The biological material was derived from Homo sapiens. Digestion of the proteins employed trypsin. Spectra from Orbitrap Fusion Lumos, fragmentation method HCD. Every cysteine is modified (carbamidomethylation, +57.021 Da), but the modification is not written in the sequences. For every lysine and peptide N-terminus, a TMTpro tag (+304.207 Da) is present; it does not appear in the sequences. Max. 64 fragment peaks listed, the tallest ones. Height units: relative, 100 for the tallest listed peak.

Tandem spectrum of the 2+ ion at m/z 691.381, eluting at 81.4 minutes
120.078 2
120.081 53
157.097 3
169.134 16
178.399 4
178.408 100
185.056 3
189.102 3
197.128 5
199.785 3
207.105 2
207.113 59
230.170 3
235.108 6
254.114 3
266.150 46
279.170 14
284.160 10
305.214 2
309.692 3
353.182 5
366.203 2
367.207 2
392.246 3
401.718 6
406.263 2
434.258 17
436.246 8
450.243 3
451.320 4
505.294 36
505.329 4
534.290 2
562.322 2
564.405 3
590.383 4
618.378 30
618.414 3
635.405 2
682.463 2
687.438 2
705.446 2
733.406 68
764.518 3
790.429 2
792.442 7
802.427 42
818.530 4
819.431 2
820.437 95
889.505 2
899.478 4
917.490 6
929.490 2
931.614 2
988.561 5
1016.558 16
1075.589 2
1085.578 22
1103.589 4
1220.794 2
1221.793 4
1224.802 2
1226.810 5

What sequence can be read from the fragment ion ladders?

The precursor appears at m/z 691.381 with charge 2+; its neutral mass is 1380.747 Da.

Beginning at water plus a proton (19.018), read the y ions from the C-terminus:
y2 279.170: +260.152 = a mass that would fit F + L/I
y3 366.203: +87.033 = S
y5 562.322: +196.119 = a mass that would fit P + V
From the last y ion to the intact peptide (MH+): 819.43 = a gap, left open

The b ions, taken from the N-terminus, build up from a proton (1.007):
b1 434.258: +433.251 = E with the terminal +304.21
b2 505.294: +71.036 = A
b3 618.378: +113.084 = L/I
b4 733.406: +115.028 = D
b5 820.437: +87.031 = S
b6 917.490: +97.053 = P
b7 1016.558: +99.068 = V
b8 1103.589: +87.031 = S
Last b ion to whole peptide (MH+, less water): 260.16 = a mass that would fit F + L/I

Reading, N- to C-terminus: EALDSPVS[260.152] (unresolved stretches are given as masses). Each L may be isoleucine.

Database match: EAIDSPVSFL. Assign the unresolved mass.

- FL: calculated 260.152, observed 260.152
Its calculated mass is 1380.746 Da, and the precursor gives 1380.747.

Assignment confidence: secure, 99%
Labelled peaks: imm. F 120.081; PV-28 internal 169.134; PV internal 197.128; SF-28 internal 207.113; SF internal 235.108; SPV-18 internal 266.150; y2 279.170; SPV internal 284.160; whole tag 305.214; y3 366.203; a1 406.263; b1 434.258; b2 505.294; y5 562.322; a3 590.383; b3 618.378; b4 733.406; a5 792.442; b5-18 802.427; b5 820.437; b6-18 899.478; b6 917.490; a7 988.561; b7 1016.558; a8 1075.589; b8-18 1085.578; b8 1103.589